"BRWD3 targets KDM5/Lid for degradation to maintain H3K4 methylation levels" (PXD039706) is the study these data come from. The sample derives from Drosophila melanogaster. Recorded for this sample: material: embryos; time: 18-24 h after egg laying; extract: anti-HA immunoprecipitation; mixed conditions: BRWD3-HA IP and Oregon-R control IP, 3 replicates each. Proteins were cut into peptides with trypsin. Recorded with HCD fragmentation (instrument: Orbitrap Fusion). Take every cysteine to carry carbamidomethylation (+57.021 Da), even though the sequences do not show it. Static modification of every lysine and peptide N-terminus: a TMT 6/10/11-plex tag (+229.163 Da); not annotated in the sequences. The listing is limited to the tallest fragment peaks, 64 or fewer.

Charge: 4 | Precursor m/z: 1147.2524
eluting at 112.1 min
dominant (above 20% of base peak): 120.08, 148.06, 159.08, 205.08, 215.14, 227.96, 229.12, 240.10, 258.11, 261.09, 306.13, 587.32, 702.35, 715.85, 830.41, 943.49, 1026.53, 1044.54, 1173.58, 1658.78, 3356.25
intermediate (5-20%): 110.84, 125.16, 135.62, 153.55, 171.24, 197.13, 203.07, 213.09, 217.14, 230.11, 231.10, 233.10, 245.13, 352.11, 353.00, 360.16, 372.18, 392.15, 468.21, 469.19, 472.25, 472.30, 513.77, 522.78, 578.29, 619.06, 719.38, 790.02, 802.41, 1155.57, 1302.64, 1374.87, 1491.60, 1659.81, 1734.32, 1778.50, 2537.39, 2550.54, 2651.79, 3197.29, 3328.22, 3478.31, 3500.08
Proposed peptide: ELDDQLTEQELDIMIEEIDSDGSGTVDFDEFMEMMTGE [fairly confident]
Mods: only the fixed ones; Molecular formula: C189[13C]4H298N41[15N]O78S4; Calculated mass: 4584.9630 Da; Explained intensity: 66%; Residues the ladder does not order: E1-L2, Q9-D12, I13-M35
Matched peaks: 148.06: y1; 205.08: y2; 306.13: y3; 472.30: b2; 587.32: b3; 702.35: b4; 830.41: b5; 943.49: b6; 1044.54: b7; 1173.58: b8; 1658.78: b12; 1026.53: b7-H2O; 1155.57: b8-H2O; 802.41: a5; 159.08: internal-GT; 197.13: internal-LT-H2O; 203.07: internal-DS; 213.09: internal-TE-H2O; 215.14: internal-LT; 217.14: internal-IM-CO; 229.12: internal-LD; 230.11: internal-EQ-CO; 231.10: internal-TE; 233.10: internal-MT; 240.10: internal-EQ-H2O; 245.13: internal-IM; 258.11: internal-EQ; 261.09: internal-ME; 360.16: internal-DIM; 372.18: internal-IEE; 392.15: internal-FDE; 120.08: immonium F